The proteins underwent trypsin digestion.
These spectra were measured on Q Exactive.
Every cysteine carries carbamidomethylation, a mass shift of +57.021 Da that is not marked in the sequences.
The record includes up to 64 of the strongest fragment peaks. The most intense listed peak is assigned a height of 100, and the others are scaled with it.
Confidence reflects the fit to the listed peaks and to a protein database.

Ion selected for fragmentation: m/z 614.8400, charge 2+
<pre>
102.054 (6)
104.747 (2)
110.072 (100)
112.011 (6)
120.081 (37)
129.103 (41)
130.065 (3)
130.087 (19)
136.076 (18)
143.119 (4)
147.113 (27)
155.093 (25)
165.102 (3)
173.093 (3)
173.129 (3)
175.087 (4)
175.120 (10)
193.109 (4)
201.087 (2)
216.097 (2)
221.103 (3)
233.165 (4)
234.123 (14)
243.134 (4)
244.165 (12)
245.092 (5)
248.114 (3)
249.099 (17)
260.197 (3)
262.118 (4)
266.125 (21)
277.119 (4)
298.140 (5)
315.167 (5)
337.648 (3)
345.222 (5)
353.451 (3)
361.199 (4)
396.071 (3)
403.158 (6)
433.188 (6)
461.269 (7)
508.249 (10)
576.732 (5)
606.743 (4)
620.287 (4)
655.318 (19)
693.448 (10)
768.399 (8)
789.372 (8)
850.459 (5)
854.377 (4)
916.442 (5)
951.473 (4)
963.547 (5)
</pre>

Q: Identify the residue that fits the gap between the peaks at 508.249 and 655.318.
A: The peaks are 147.069 apart, matching phenylalanine (F) with residue mass 147.068.

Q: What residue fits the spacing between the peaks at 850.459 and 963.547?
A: The gap is 113.088, which matches leucine or isoleucine (L/I), residue mass 113.084.

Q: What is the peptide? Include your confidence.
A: HQLEFINSIK
Match confidence: 99%

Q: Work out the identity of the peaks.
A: 110.072 is immonium H | 129.103 is y_1-H2O | 120.081 is immonium F | 147.113 is y_1 | 266.125 is b_2 | 655.318 is b_5 | 130.087 is y_1-NH3 | 249.099 is b_2-NH3 | 508.249 is b_4 | 768.399 is b_6 | 461.269 is y_4 | 102.054 is immonium E | 315.167 is internal-INS | 963.547 is y_8 | 850.459 is y_7 | 951.473 is b_8-H2O | 361.199 is b_3-H2O | 277.119 is internal-EF | 243.134 is internal-LE | 260.197 is y_2 | 248.114 is b_2-H2O